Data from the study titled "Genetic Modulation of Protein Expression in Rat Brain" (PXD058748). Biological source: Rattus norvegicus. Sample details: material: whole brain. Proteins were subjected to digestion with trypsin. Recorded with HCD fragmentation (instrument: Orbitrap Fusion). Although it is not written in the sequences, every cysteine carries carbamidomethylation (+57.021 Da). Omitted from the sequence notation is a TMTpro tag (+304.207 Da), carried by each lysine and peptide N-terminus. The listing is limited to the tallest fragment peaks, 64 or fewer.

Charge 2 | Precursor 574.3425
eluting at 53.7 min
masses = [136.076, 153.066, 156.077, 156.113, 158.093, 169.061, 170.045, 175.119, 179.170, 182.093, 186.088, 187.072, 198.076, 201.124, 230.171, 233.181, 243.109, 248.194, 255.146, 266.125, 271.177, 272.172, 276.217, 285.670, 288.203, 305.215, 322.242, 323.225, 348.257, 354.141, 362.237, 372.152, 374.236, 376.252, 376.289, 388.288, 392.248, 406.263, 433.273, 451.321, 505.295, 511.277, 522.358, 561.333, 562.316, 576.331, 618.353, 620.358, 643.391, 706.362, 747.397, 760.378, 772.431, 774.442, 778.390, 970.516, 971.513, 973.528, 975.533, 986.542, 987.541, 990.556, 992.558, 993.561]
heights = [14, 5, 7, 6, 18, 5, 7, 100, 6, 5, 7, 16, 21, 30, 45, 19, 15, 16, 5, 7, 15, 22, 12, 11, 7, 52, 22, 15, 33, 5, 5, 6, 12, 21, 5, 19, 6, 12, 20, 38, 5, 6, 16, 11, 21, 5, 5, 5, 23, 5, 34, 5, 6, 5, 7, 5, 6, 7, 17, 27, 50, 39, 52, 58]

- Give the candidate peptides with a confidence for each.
  AEGGQILR
Est. probability: 98%
Next best: -

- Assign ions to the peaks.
  175.119 (y1), 305.215 (intact tag), 747.397 (b5), 348.257 (a1), 643.391 (y6), 376.252 (b1), 562.316 (b3), 158.093 (y1-NH3), 271.177 (y2-NH3), 243.109 (GGQ internal), 288.203 (y2), 372.152 (EGGQ internal), 772.431 (y7), 505.295 (b2)

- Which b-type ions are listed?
  b1, b2, b3 and b5.

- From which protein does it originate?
  Sorting nexin-16 (Snx16, P57769), residues 288 to 295; the same sequence is also encoded elsewhere (other genes: 1).

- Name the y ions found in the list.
  y1, y2, y6 and y7.

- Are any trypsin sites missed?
  Missed sites: 0.